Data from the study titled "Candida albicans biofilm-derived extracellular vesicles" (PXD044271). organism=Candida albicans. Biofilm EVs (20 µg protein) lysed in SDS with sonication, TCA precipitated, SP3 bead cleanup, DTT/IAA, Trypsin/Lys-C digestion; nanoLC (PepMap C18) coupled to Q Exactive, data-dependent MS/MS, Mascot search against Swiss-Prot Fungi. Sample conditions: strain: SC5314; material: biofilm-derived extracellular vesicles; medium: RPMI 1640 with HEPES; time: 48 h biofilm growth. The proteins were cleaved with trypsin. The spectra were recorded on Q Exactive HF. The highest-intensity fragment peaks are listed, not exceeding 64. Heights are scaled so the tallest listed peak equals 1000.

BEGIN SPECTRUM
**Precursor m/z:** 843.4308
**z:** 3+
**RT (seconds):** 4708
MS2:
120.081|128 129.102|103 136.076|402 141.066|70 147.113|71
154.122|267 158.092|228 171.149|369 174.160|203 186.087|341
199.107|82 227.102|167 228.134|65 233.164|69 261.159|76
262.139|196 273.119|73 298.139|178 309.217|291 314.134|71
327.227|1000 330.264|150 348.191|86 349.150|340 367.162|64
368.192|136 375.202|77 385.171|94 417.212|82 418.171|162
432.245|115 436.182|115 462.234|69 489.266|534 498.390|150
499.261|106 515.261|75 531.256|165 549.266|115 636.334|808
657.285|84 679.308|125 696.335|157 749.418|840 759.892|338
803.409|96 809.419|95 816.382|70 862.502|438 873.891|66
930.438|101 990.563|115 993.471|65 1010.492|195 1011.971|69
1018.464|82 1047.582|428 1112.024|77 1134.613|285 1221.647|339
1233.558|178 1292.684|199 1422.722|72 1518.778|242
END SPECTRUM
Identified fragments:
* 147.113 = y1
* 262.139 = y2
* 432.245 = y4
* 489.266 = y5
* 636.334 = y6
* 749.418 = y7
* 862.502 = y8
* 990.563 = y9
* 1047.582 = y10
* 1134.613 = y11
* 1221.647 = y12
* 1292.684 = y13
* 1518.778 = y15
* 759.892 = y15++
* 803.409 = y16++
* 186.087 = b2
* 349.150 = b3
* 436.182 = b4
* 549.266 = b5
* 696.335 = b6
* 809.419 = b7
* 1010.492 = b9
* 129.102 = y1-H2O
* 418.171 = b4-H2O
* 531.256 = b5-H2O
* 679.308 = b6-NH3
* 993.471 = b9-NH3
* 158.092 = a2
* 199.107 = internal PE-CO
* 227.102 = internal PE
* 228.134 = internal LN
* 233.164 = internal LF-CO
* 261.159 = internal LF
* 273.119 = internal SGQ
* 298.139 = internal PEA
* 314.134 = internal SPE
* 348.191 = internal SLF
* 375.202 = internal FLN
* 385.171 = internal SPEA
* 462.234 = internal FLNS
* 120.081 = immonium F
* 136.076 = immonium Y
Putative peptide: NAYSLFLNSPEASSGQIIFGGIDK
Estimated confidence: almost certain, 99%
Elemental formula: C114H174N28O37
Calculated monoisotopic mass: 2527.2595 Da
Precursor error: +4.4 ppm
Bond coverage: 20 of 23
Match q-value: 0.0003
Order not fixed by the main ion series: N1-A2, P10-E11, G21-I22